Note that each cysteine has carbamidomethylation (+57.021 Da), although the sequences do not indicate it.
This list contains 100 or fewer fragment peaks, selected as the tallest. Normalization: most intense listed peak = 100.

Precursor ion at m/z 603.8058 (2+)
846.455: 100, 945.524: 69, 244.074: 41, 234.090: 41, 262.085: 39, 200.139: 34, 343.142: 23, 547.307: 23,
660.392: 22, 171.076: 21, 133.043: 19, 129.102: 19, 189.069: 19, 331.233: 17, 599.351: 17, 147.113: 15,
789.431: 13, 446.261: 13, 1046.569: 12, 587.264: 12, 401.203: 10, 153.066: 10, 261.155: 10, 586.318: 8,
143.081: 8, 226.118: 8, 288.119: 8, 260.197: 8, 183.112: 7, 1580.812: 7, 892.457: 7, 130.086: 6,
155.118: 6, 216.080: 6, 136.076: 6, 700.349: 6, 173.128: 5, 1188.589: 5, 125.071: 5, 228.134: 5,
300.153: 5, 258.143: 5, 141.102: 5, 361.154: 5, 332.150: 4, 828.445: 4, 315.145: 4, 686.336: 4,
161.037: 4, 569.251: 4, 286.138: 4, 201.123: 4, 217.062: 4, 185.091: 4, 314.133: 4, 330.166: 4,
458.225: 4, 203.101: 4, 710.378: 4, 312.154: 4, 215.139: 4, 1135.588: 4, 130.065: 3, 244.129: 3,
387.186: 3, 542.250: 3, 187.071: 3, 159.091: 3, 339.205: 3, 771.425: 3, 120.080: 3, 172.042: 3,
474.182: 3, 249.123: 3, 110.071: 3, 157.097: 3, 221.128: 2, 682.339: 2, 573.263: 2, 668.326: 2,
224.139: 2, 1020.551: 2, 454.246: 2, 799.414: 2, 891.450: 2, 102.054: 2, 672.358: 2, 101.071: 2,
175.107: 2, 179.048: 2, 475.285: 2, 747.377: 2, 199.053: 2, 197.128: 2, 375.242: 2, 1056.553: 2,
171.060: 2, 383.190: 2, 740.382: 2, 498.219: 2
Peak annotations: y8 at 846.455; y9 at 945.524; b2-H2O at 244.074; a2 at 234.090; b2 at 262.085; b3-H2O at 343.142; y5 at 547.307; y6 at 660.392; a1 at 133.043; y1-H2O at 129.102; y3 at 331.233; y1 at 147.113; y7 at 789.431; y4 at 446.261; y10 at 1046.569; internal-GEIT at 401.203; internal-TDA at 288.119; y2 at 260.197; internal-TV-H2O at 183.112; y1-NH3 at 130.086; internal-TV-CO at 173.128; internal-GEI at 300.153; internal-TVG at 258.143; b3 at 361.154; y8-H2O at 828.445; internal-VGE at 286.138; internal-TV at 201.123; internal-ITD at 330.166; internal-ITD-H2O at 312.154; internal-IT at 215.139; internal-TVGE at 387.186; internal-GE at 187.071; y7-H2O at 771.425; internal-VG at 157.097; immonium E at 102.054; internal-IT-H2O at 197.128
Call: CTVGEITDALK
Match confidence: confident
Calculated monoisotopic mass: 1205.5962 Da | Precursor error: +0.7 ppm | Intensity explained: 63% | Bond coverage: 10 of 10 | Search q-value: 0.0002 | Measured neutral mass: 1205.597 Da | Order not shown by the fragments: none

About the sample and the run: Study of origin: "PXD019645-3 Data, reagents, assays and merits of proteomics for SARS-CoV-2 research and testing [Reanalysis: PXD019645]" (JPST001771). Recorded for this sample: material: cells. Proteolytic enzyme: trypsin. Source instrument: Orbitrap Fusion Lumos.